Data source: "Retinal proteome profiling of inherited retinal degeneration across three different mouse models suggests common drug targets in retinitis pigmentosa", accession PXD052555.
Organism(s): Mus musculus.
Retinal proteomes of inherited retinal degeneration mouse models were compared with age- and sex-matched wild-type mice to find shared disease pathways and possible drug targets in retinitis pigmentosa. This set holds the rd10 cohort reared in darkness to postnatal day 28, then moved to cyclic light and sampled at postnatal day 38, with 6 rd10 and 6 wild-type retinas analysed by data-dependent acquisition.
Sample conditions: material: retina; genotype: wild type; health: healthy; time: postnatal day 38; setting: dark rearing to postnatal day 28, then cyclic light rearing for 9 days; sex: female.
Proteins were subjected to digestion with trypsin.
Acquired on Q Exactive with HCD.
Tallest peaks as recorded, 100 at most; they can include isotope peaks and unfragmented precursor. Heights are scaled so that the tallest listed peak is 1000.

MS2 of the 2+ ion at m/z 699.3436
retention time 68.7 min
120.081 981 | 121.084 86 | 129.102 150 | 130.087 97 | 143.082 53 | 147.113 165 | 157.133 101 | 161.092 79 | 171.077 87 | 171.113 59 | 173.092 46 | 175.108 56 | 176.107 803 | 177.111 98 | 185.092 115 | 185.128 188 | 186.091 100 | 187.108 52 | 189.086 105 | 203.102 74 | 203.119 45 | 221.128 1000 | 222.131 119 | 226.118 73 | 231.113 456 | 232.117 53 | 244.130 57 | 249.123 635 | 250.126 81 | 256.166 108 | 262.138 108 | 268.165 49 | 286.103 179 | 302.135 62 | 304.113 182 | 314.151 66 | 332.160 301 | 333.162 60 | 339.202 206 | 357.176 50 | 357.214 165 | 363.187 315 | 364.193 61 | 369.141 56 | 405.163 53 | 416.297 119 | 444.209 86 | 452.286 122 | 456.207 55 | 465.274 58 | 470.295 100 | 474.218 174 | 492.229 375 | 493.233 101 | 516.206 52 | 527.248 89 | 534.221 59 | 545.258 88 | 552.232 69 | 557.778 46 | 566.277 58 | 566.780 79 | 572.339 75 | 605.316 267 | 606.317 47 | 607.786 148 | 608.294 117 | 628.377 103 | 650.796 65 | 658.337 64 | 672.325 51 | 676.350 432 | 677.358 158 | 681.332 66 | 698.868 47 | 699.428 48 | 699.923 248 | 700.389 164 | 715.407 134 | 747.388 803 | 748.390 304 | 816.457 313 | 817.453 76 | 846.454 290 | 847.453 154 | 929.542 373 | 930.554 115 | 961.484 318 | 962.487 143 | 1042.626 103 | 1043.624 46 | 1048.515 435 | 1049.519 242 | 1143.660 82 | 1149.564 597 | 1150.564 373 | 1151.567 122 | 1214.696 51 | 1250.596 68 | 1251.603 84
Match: FTTSDVAAIETDK (prob. 0.99)
PTMs: none; Precursor mass error: +0.3 ppm; Cleavages seen: 11 of 12; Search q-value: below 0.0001; From protein: Hexokinase-1 (Hk1, P17710); Residues: 390-402
Annotation: 147.11 y1, 262.14 y2, 363.19 y3, 492.23 y4, 605.32 y5, 676.35 y6, 747.39 y7, 846.45 y8, 961.48 y9, 1048.52 y10, 1149.56 y11, 249.12 b2, 552.23 b5, 129.10 y1-H2O, 130.09 y1-NH3, 244.13 y2-H2O, 474.22 y4-H2O, 658.34 y6-H2O, 566.28 y11-H2O²⁺, 231.11 b2-H2O, 332.16 b3-H2O, 534.22 b5-H2O, 221.13 a2, 143.08 internal AA, 161.09 internal TS-CO, 171.08 internal TS-H2O, 171.11 internal VA, 175.11 internal TT-CO, 185.09 internal TT-H2O, 189.09 internal TS, 203.10 internal TT, 286.10 internal TSD-H2O, 302.14 internal SDV, 304.11 internal TSD, 357.18 internal DVAA, 405.16 internal TTSD, 120.08 imm. F, 121.08 imm. F iso1, 222.13 a2 iso1, 232.12 b2-H2O iso1, 250.13 b2 iso1, 333.16 b3-H2O iso1, 364.19 y3 iso1, 493.23 y4 iso1, 566.78 y11-H2O²⁺ iso1, 606.32 y5 iso1, 677.36 y6 iso1, 748.39 y7 iso1, 847.45 y8 iso1, 962.49 y9 iso1, 1049.52 y10 iso1, 1150.56 y11 iso1, 1151.57 y11 iso2
Further peaks fit a co-eluting peptide: IAATILTSPDLRK/2 at m/z 699.92, with 185.13 b2, 256.17 b3, 357.21 b4, 416.30 y3, 470.30 b5, 628.38 y5, 715.41 y6, 816.46 y7, 929.54 y8, 1042.63 y9